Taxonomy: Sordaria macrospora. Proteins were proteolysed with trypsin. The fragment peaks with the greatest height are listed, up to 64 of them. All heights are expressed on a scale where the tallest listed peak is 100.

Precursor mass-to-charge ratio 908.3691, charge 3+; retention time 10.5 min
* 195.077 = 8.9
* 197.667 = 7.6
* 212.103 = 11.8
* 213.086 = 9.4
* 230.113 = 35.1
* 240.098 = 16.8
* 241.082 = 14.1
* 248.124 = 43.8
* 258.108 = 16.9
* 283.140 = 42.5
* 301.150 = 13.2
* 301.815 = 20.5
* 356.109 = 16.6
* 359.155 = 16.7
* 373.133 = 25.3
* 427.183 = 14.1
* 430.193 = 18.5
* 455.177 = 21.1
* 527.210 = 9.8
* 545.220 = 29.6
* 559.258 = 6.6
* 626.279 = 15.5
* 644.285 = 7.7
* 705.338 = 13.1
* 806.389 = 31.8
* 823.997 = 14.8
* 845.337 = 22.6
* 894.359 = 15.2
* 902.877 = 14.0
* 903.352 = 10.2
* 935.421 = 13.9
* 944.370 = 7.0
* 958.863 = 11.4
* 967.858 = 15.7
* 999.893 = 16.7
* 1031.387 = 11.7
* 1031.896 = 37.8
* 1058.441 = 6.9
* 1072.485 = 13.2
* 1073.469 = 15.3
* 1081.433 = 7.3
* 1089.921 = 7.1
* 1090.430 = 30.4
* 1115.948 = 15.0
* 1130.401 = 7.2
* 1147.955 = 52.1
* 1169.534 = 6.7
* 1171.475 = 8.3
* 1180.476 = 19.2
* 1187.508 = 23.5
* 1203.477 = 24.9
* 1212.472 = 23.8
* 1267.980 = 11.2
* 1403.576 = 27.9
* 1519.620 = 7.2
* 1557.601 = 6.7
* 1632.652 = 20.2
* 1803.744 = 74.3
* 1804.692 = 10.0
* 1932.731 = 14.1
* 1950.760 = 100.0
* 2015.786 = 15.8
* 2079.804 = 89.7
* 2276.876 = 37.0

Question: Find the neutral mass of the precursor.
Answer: 2722.085 Da, calculated as (m/z − 1.00728) × 3.

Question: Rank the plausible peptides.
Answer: {"ATQEDVEM[+15.9949]GNNDTDDHETKAEETQ": "high"}

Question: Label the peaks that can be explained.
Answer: 248.124: y2 +TQ, 705.338: y6, 806.389: y7 +T, 935.421: y8 +E, 1072.485: y9 +H, 1187.508: y10 +D, 1403.576: y12 +TD, 1632.652: y14 +ND, 1803.744: y16 +GN, 1950.760: y17 +M[+15.9949], 2079.804: y18 +E, 1089.921: y19^2 +V, 301.150: b3 +ATQ, 430.193: b4 +E, 545.220: b5 +D, 644.285: b6 +V, 230.113: y2-H2O, 359.155: y3-H2O, 1932.731: y17-H2O, 2015.786: y18-CH4SO, 1031.387: y18-H2O^2, 1031.896: y18-NH3^2, 1081.433: y19-NH3^2, 2276.876: y20-NH3, 1203.477: y21-NH3^2, 283.140: b3-H2O, 527.210: b5-H2O, 626.279: b6-H2O, 903.352: b8-NH3, 240.098: QE-H2O internal, 258.108: QE internal, 373.133: QED internal

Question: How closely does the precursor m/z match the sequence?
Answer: A theoretical m/z of 908.3667 puts the error at +2.6 ppm.

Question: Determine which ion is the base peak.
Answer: Identity of m/z 1950.760: y17 - the last 17 residues (MGNNDTDDHETKAEETQ), charge 1+.

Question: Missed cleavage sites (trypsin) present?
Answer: It contains 1, located after K19.

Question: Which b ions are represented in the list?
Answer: b3, b4, b5 and b6.